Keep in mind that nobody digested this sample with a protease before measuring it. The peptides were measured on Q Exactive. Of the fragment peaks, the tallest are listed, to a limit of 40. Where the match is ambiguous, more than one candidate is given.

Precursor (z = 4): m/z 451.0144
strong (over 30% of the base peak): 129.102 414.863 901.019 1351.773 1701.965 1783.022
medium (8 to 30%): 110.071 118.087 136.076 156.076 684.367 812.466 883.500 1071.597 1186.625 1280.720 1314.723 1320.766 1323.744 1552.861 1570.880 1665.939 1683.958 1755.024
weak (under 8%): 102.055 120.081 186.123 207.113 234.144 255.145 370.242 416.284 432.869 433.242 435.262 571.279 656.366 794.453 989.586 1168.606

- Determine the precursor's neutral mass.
  (m/z − 1.00728) × 4 = 1800.028 Da.

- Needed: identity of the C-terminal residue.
  Valine, i.e. V.

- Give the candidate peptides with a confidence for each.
  EDRLGLKKMDKAGKLV - very strong

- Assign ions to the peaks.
  102.06 → a1
118.09 → y1
370.24 → internal AGKL
416.28 → y4
571.28 → b5
684.37 → b6
794.45 → b7-18
812.47 → b7
901.02 → parent^2
989.59 → y9
1071.60 → b9
1168.61 → b10-18
1186.63 → b10
1314.72 → b11
1552.86 → b14-18
1570.88 → b14
1665.94 → b15-18
1683.96 → b15

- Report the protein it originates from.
  Palmitoyl-protein thioesterase 1 (Ppt1, O88531), residues 266 to 281.

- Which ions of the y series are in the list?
  y1, y4 and y9.

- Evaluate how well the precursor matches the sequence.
  The mass error is -0.4 ppm, as the calculated m/z is 451.0146.